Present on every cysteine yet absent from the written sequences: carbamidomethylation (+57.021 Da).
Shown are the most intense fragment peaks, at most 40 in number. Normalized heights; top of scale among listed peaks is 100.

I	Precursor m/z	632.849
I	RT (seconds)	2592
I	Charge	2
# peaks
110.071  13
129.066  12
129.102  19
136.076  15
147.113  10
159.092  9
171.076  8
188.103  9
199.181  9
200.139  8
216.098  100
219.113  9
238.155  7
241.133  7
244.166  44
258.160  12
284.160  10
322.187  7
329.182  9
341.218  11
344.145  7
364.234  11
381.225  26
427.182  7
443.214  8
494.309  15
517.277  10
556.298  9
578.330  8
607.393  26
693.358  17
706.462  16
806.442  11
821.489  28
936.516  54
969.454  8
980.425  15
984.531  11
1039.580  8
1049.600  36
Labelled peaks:
| m/z | ion |
|---|---|
| 147.113 | y1 +K |
| 244.166 | y2 +P |
| 381.225 | y3 +H |
| 494.309 | y4 +L |
| 607.393 | y5 +I |
| 706.462 | y6 +V |
| 821.489 | y7 +D |
| 936.516 | y8 +D |
| 1049.600 | y9 +L |
| 216.098 | b2 +TN |
| 329.182 | b3 +L |
| 129.102 | y1-H2O |
| 427.182 | b4-NH3 |
| 188.103 | a2 |
| 344.145 | internal LDD |
| 364.234 | internal ILH |
| 443.214 | internal LDDV |
| 110.071 | Imm-H |
Candidates, best first:
  TNLDDVILHPK 99%
Theoretical neutral mass: 1263.6823 Da; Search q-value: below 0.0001; Neutral mass: 1263.683 Da

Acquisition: The study's record names Sulfurospirillum multivorans and Sulfurospirillum cavolei NBRC 109482. Enzyme: trypsin. Setup: Orbitrap Fusion, HCD.